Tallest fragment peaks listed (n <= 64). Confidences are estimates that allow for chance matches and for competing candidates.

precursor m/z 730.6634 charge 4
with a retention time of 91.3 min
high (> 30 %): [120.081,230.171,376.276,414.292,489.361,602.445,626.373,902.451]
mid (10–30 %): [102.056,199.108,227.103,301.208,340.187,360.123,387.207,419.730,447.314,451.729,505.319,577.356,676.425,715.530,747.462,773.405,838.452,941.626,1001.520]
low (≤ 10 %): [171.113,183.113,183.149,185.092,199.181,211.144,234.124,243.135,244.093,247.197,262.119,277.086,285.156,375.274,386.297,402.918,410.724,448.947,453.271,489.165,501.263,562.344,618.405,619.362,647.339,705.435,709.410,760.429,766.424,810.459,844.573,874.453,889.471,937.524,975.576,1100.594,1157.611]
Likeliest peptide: [TMT6plex]-ALPDM[Oxidation]EVVGLNFSSATTPELLLK[TMT6plex]
Conf.: 99%
Not ruled out: none
PTMs: a TMT 6/10/11-plex tag on the N-terminus, oxidation on M5 and a TMT 6/10/11-plex tag on K23
Formula: C126[13C]8H221N27[15N]2O40S
Precursor mass error: +5.6 ppm
Bonds covered: 14 of 22
Protein match: Cytoplasmic dynein 1 heavy chain 1 (Dync1h1, Q9JHU4)
Residues: 2609-2631
Stretches of unproven order: P3-D4, L10-T17
Annotated peaks: 102.06: Imm-E; 120.08: Imm-F; 171.11: int GL; 183.15: int LP-28; 199.11: int TP; 211.14: int LP; 227.10: int PE; 230.17: intact tag; 234.12: int NF-28; 243.14: int EL; 262.12: int NF; 277.09: int M[Oxidation]E; 285.16: int GLN; 301.21: b_1; 340.19: int PEL; 360.12: int PDM[Oxidation]; 376.28: y_1; 386.30: a_2; 414.29: b_2; 453.27: int PELL; 489.17: int PDM[Oxidation]E; 489.36: y_2; 602.45: y_3; 626.37: b_4; 709.41: b_5-64; 715.53: y_4; 773.41: b_5; 838.45: b_6-64; 844.57: y_5; 874.45: a_6; 902.45: b_6; 937.52: b_7-64; 941.63: y_6; 1001.52: b_7; 1100.59: b_8; 1157.61: b_9

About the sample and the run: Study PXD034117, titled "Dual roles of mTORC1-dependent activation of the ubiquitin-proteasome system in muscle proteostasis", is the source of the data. Sampled organism(s): Mus musculus. Sample conditions: material: skeletal muscle. Protease: trypsin. Mass spectrometer: Q Exactive HF.